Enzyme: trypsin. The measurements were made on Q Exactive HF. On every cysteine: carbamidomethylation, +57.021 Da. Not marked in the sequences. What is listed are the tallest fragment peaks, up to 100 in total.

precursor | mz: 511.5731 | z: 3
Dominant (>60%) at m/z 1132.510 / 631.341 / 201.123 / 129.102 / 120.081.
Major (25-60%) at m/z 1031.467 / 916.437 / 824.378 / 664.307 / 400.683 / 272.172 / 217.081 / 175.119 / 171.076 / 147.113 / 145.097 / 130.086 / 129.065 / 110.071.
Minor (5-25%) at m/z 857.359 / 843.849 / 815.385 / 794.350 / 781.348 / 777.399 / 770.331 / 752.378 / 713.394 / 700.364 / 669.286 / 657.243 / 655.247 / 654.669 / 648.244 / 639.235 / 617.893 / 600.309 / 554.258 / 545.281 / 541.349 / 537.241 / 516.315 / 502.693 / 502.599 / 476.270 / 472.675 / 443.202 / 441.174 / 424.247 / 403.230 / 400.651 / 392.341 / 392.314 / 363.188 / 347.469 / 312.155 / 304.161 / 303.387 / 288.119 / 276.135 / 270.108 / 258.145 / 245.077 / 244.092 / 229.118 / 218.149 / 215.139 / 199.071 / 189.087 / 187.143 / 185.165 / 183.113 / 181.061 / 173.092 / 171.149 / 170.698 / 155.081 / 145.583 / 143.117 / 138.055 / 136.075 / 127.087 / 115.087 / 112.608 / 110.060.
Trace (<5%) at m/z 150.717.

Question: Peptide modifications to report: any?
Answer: Modifications to report: none.

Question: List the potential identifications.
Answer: ATDLTDTDSHISEK
Estimated confidence: 99%
Not ruled out: none

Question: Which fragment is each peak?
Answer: 147.113 [y1]; 363.188 [y3]; 476.270 [y4]; 700.364 [y6]; 815.385 [y7]; 916.437 [y8]; 1031.467 [y9]; 1132.510 [y10]; 173.092 [b2]; 288.119 [b3]; 129.102 [y1-H2O]; 130.086 [y1-NH3]; 258.145 [y2-H2O]; 155.081 [b2-H2O]; 270.108 [b3-H2O]; 145.097 [a2]; 441.174 [internal TDSH]; 110.071 [imm H]
Further peaks fit a co-eluting peptide: AGDM[Oxidation]DLVER [z=2] - 129.065 [b2]; 175.119 [y1]; 244.092 [b3]; 304.161 [y2]; 403.230 [y3]; 516.315 [y4]; 631.341 [y5]